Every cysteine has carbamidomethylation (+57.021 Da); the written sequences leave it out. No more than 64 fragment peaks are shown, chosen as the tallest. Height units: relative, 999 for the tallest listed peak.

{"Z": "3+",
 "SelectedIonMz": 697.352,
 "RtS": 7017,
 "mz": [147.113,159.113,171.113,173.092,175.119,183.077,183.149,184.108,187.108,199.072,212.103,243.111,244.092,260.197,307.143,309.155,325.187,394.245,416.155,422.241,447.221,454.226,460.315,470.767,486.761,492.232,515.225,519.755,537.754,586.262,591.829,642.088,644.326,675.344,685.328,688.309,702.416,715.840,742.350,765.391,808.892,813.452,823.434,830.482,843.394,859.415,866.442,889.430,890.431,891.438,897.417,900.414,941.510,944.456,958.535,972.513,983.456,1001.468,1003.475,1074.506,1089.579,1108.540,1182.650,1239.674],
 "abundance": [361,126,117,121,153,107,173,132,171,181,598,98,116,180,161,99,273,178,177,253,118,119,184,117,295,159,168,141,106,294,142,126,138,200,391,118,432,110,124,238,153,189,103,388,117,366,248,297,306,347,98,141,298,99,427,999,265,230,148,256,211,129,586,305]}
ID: YDHVAVGTGTMQQNQSLIK (99%)
Theoretical neutral mass: 2089.0262 Da; Matched intensity: 34%; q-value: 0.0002; Precursor neutral mass: 2089.034 Da
Ion assignments:
* 147.113 = y1 +K
* 260.197 = y2 +I
* 460.315 = y4 +SL
* 702.416 = y6 +NQ
* 830.482 = y7 +Q
* 958.535 = y8 +Q
* 1089.579 = y9 +M
* 416.155 = b3 +YDH
* 515.225 = b4 +V
* 586.262 = b5 +A
* 685.328 = b6 +V
* 742.350 = b7 +G
* 843.394 = b8 +T
* 900.414 = b9 +G
* 1001.468 = b10 +T
* 813.452 = y7-NH3
* 941.510 = y8-NH3
* 470.767 = y8-H2O(2+)
* 983.456 = b10-H2O
* 492.232 = b10-H2O(2+)

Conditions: Conditions of this sample: organism: Synechococcus; treatment: cyanophage infection. The peptides result from digestion with trypsin. Spectra from Q Exactive, fragmentation method HCD.